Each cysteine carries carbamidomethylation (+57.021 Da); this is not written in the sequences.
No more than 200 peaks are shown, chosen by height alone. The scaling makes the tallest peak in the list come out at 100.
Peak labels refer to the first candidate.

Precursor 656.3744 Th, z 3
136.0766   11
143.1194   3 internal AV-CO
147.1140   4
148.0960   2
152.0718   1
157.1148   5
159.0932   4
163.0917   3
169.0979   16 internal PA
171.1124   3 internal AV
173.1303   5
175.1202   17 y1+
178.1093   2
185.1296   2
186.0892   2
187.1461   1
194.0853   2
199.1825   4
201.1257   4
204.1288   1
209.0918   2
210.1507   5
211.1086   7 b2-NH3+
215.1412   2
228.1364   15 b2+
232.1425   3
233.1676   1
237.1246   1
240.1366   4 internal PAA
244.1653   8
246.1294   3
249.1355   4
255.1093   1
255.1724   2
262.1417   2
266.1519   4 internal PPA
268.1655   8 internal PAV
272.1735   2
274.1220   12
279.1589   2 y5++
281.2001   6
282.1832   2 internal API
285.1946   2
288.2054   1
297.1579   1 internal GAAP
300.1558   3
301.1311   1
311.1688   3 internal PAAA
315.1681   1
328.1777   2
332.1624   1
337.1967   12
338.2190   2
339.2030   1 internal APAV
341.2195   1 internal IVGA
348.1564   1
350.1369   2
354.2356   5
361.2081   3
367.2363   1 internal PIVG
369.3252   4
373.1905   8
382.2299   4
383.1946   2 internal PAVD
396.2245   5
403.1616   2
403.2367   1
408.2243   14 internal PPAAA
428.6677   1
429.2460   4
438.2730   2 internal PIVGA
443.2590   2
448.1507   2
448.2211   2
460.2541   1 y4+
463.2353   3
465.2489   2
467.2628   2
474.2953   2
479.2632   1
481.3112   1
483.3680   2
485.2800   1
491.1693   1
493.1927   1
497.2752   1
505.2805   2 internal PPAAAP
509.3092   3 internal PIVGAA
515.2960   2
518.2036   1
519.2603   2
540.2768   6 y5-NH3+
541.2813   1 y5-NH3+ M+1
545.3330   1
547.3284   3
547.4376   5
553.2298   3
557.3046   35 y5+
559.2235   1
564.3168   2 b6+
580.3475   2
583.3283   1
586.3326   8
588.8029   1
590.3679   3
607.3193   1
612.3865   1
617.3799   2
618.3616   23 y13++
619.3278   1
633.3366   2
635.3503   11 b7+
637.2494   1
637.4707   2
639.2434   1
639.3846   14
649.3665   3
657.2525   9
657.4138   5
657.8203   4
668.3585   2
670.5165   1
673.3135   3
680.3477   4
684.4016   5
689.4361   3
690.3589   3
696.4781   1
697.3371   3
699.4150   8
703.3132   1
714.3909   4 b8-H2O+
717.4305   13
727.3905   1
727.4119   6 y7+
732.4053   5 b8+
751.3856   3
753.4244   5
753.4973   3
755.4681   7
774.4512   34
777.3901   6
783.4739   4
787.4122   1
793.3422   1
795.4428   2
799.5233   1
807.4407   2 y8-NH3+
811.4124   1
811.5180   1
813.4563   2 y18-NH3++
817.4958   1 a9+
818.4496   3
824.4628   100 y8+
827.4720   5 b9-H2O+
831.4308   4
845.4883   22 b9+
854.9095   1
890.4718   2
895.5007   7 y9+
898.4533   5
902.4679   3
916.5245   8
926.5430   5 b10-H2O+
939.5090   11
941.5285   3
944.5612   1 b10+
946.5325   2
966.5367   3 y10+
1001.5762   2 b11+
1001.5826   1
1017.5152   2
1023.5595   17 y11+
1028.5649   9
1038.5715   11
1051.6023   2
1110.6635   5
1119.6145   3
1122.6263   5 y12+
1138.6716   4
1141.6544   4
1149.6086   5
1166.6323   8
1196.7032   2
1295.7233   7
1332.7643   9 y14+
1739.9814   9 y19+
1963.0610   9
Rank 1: VQPPAAAPIVGAAPAVPAVDR
Est. probability: 99%
Calculated monoisotopic mass: 1966.1000 Da
Precursor error: +0.7 ppm
Bonds covered: 13 of 20
Measured neutral mass: 1966.101 Da
Stretches of unproven order: V1-Q2, P3-A6, A15-V16, A18-D20

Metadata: The study examines the role of acylamino acid-releasing enzymes (AARE), proteases acting on oxidized proteins, in plant ageing in the moss Physcomitrella and in Arabidopsis. Proteomics here covers immunoprecipitations of Citrine-tagged PpAARE isoforms from Physcomitrella protonema to identify the tagged protein and its interaction partners, including other AARE isoforms. The sample: organism: Physcomitrella patens. For digestion, trypsin was used. Instrument | Q Exactive.